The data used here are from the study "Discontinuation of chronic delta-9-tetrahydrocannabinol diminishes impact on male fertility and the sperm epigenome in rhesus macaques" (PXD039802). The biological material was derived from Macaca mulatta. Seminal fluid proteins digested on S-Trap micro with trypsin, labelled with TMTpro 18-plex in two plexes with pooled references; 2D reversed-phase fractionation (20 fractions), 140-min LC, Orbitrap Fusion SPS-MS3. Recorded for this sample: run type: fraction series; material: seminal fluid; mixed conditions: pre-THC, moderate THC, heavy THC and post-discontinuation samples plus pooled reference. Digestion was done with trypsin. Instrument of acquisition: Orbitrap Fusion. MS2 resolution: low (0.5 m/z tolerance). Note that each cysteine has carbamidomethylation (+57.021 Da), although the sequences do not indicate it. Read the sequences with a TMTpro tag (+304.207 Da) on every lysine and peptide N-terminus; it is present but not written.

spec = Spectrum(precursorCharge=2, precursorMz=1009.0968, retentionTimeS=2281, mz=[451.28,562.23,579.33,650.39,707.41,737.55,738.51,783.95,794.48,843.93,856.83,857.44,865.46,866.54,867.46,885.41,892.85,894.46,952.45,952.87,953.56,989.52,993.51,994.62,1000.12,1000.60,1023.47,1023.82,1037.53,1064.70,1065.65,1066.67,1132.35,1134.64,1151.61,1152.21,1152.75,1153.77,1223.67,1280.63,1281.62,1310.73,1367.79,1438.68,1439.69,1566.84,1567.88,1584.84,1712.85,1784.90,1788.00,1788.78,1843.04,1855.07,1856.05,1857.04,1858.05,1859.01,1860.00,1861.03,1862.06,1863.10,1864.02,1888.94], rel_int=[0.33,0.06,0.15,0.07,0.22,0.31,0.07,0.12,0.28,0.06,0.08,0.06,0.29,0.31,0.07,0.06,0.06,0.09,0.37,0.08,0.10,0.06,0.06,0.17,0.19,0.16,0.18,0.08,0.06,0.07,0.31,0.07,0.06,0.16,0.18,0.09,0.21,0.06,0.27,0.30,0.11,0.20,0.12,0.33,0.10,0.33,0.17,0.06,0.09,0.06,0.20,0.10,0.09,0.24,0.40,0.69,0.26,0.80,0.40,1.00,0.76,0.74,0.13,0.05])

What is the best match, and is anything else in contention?
KEQASASGAQK - firm

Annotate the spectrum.
- 451.28: y1
- 562.23: y2-NH3
- 579.33: y2
- 650.39: y3
- 707.41: y4
- 737.55: b1
- 738.51: b1 M+1
- 783.95: b10²⁺
- 794.48: y5
- 865.46: y6
- 866.54: b2
- 867.46: b2 M+1
- 952.45: y7
- 994.62: b3
- 1000.12: precursor-H2O²⁺
- 1023.47: y8
- 1037.53: a4
- 1065.65: b4
- 1066.67: b4 M+1
- 1134.64: b5-H2O
- 1151.61: y9
- 1152.75: b5
- 1153.77: b5 M+1
- 1223.67: b6
- 1280.63: y10
- 1281.62: y10 M+1
- 1310.73: b7
- 1367.79: b8
- 1438.68: b9
- 1439.69: b9 M+1
- 1566.84: b10
- 1567.88: b10 M+1